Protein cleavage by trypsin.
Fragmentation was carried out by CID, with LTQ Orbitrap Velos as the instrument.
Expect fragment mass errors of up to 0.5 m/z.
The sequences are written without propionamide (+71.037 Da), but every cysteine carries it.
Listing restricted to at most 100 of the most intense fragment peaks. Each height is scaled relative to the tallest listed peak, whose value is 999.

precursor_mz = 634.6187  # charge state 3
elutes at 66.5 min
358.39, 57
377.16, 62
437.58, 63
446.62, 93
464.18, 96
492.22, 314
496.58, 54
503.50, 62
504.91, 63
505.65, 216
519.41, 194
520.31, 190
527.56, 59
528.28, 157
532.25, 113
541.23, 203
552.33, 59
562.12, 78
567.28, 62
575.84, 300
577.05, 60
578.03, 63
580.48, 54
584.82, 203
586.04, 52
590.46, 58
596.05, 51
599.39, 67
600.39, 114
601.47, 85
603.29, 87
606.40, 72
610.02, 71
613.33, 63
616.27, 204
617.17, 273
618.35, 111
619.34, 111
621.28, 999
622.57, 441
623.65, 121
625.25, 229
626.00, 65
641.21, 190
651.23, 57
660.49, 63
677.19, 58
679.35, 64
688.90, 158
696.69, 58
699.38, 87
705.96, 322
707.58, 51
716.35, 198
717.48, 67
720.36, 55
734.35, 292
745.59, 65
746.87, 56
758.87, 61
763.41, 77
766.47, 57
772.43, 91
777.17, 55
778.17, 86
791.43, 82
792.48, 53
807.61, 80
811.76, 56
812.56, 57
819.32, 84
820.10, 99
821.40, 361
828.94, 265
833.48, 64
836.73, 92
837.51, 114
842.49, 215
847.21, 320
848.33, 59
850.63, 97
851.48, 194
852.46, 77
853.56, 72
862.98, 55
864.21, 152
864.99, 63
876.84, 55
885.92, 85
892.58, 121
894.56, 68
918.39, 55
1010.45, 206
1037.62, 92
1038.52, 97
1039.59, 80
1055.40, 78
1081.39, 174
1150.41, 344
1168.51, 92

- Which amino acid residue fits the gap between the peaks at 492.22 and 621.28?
  The residue matching the gap of 129.06 is glutamate (E), residue mass 129.04.

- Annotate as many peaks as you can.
  377.16 y3, 492.22 y4, 621.28 y5, 734.35 y6, 821.40 y7, 446.62 y8²⁺, 1055.40 y9, 528.28 y9²⁺, 851.48 y15²⁺, 532.25 b5, 619.34 b6, 1010.45 b9, 505.65 b9²⁺, 1081.39 b10, 541.23 b10²⁺, 641.21 b12²⁺, 705.96 b13²⁺, 828.94 b15²⁺, 603.29 y5-H2O, 842.49 y15-H2O²⁺, 820.10 b15-H2O²⁺, 575.84 b11-H2O²⁺ or y10-H2O²⁺, 584.82 y10²⁺ or b11²⁺, 716.35 y6-H2O or b7-H2O, 1168.51 b11 or y10

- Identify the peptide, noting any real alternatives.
  LSEDSSDLYASLEDMAR, probability 99%

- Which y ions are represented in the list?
  y3, y4, y5, y6, y7, y8, y9 and y15.